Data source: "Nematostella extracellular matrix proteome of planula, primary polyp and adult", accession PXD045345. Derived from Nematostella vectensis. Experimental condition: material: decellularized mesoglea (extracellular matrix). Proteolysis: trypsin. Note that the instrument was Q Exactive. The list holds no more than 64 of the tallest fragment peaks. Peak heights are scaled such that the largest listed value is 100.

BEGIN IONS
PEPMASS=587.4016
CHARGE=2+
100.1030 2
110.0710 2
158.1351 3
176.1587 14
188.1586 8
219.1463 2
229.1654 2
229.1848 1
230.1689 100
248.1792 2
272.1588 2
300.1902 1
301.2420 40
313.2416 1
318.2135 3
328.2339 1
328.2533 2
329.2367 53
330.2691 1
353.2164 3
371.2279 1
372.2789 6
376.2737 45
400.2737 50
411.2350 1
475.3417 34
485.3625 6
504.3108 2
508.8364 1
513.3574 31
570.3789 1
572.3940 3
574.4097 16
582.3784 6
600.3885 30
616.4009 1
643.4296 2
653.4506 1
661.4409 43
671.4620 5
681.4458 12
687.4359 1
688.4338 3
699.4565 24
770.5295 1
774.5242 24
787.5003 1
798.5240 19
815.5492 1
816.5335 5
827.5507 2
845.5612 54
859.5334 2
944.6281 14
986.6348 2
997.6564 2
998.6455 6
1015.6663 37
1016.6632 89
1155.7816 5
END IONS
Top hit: (tmt)-VALSVVK(tmt)
How sure: 99%
Also possible: none in contention
Modified residues: a TMT 6/10/11-plex tag on the N-terminus and a TMT 6/10/11-plex tag on K7
Elemental formula: C49[13C]8H102N10[15N]2O13
Theoretical neutral mass: 1172.7898 Da
Mass error: -1.0 ppm
Intensity explained: 73%
Bonds covered: 6 of 6
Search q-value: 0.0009
Source protein: Malic enzyme (NEMVEDRAFT_v1g173675, A7SRZ0)
Location: 516-522
Matched peaks: 230.1689 [whole tag], 272.1588 [int. ALS], 300.1902 [int. LSV], 301.2420 [a1], 329.2367 [b1], 371.2279 [int. ALSV], 372.2789 [a2], 376.2737 [y1], 400.2737 [b2], 475.3417 [y2], 485.3625 [a3], 513.3574 [b3], 572.3940 [a4], 574.4097 [y3], 582.3784 [b4-H2O], 600.3885 [b4], 643.4296 [y4-H2O], 661.4409 [y4], 671.4620 [a5], 681.4458 [b5-H2O], 699.4565 [b5], 770.5295 [a6], 774.5242 [y5], 798.5240 [b6], 827.5507 [y6-H2O], 845.5612 [y6]